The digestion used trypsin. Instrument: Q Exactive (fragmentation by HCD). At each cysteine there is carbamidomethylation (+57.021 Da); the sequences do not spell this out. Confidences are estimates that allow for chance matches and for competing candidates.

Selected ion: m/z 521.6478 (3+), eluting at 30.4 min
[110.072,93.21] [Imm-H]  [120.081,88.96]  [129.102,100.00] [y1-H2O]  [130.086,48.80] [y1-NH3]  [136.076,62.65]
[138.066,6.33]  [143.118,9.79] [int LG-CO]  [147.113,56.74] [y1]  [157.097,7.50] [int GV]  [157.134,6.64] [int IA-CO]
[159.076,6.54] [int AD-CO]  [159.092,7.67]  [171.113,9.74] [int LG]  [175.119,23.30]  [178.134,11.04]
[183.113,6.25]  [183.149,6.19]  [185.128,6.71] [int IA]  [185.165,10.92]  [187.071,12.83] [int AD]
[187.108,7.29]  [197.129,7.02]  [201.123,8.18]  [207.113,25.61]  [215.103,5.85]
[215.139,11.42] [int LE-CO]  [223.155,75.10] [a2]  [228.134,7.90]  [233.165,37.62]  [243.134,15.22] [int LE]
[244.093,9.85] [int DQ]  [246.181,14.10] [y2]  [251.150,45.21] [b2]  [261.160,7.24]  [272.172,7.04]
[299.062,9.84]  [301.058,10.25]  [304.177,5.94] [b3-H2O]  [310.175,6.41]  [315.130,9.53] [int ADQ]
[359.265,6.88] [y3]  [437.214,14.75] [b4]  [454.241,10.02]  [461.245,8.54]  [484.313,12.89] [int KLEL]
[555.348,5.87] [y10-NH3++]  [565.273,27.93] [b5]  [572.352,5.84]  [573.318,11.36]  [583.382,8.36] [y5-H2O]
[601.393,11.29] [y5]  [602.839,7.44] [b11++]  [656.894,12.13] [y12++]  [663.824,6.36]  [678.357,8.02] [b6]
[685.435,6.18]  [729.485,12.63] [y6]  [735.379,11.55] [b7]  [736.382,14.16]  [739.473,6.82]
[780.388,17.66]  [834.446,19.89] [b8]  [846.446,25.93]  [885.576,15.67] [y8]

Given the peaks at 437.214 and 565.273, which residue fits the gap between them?
That is a gap of 128.059, so it matches glutamine (Q) (residue mass 128.059).

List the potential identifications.
#1 HIADQLGVKLELVK (0.99)

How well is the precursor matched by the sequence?
The calculated value is m/z 521.6470, and the resulting error is +1.5 ppm.

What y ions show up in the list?
y1, y2, y3, y5, y6, y8 and y12.